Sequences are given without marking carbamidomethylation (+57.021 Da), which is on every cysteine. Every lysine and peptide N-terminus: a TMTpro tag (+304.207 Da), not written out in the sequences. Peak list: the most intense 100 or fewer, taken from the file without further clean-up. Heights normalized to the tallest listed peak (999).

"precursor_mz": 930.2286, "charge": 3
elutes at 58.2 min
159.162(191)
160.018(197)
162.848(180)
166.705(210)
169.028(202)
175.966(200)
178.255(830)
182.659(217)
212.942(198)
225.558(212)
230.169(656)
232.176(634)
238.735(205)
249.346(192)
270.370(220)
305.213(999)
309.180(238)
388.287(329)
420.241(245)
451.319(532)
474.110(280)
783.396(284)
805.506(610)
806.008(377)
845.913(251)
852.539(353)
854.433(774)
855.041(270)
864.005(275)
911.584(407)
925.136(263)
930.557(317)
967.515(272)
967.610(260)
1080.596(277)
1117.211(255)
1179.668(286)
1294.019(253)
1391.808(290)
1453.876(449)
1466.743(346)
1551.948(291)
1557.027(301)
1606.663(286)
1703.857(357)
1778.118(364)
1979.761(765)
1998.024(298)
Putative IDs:
1. DKPLKDVIIADCGK, probability 99%
Modified residues: only the fixed ones; Formula: C100[13C]28H218N22[15N]8O34S; Calculated mass: 2787.6675 Da; Explained intensity: 36%; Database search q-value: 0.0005; Source protein: Peptidyl-prolyl cis-trans isomerase B (PPIB, P23284); Order not shown by the fragments: P3-L4, K5-D6, D11-G13
What each peak is: whole tag 305.213, b1 420.241, y1 451.319, y4 783.396, b6(2+) 805.506, b6(2+) M+1 806.008, b2 852.539, y5 854.433, b7(2+) 855.041, y10(2+) 864.005, b8(2+) 911.584, y6 967.515, y7 1080.596, y8 1179.668

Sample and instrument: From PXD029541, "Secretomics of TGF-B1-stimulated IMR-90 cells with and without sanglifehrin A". Organism(s): Homo sapiens. Recorded for this sample: strain: IMR-90; material: lung fibroblast culture supernatant (secretome); method: TMT multiplexed, Orbitrap Fusion Lumos; extract: tryptic peptides. Digest: trypsin.